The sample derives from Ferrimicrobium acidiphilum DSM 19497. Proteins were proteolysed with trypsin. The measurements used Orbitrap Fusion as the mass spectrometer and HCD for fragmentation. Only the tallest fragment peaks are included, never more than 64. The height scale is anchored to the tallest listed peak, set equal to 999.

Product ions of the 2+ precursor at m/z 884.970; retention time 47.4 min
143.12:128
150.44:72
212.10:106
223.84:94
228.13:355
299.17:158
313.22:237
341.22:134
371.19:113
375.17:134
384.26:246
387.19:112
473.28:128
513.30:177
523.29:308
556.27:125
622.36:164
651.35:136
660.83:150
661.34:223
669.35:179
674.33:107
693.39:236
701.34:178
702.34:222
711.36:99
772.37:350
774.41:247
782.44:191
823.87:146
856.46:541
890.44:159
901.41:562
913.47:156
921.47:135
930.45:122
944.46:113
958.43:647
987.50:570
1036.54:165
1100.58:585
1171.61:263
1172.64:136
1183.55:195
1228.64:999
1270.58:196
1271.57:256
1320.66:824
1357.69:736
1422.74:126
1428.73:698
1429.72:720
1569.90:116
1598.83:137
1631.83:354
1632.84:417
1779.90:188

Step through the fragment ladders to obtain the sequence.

The precursor, m/z 884.970 with charge state 2+, has neutral mass 1767.925 Da.

From the C-terminus, the y series, with water plus one proton (19.018) as its origin:
y? 523.29: +504.27 = an open gap
y? 622.36: +99.07 = V
y? 693.39: +71.03 = A
y? 856.46: +163.07 = Y
y? 987.50: +131.04 = M
y? 1100.58: +113.08 = L/I
y? 1171.61: +71.03 = A
y? 1228.64: +57.03 = G
y? 1357.69: +129.05 = E
y? 1428.73: +71.04 = A
y? 1598.83: +170.10 = a mass that would fit A + V, or G + L/I
Subtracting the last y ion from MH+: 170.10 = a mass that would fit A + V, or G + L/I

b series, N-terminal residue first, counted from a proton (1.007):
b? 228.13: +227.12 = a mass that would fit A + R, or L/I + N, or Q + V
b? 341.22: +113.09 = L/I
b? 782.44: +441.22 = an open gap

Given the precursor mass, the b ion at 228.13 and the y ion at 1598.83 break bonds that are 57.02 apart: G

Reading, N- to C-terminus: {170.10}GLAEGALMYAV{504.27} (unresolved stretches are given as masses). Mass does not tell L from I, so L stands for either.

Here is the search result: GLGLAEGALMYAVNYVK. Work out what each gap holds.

- GL: calculated 170.106, observed 170.10
- NYVK: calculated 504.270, observed 504.27
The whole peptide comes to 1767.923 Da, against 1767.925 measured.

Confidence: 0.99
Identified fragments:
  143.12 a2
  228.13 b3
  313.22 a4
  341.22 b4
  371.19 int GLAE
  523.29 y4
  622.36 y5
  651.35 b8-H2O
  693.39 y6
  782.44 b9
  856.46 y7
  987.50 y8
  1100.58 y9
  1171.61 y10
  1228.64 y11
  1357.69 y12
  1428.73 y13
  1429.72 y13 isotope
  1598.83 y15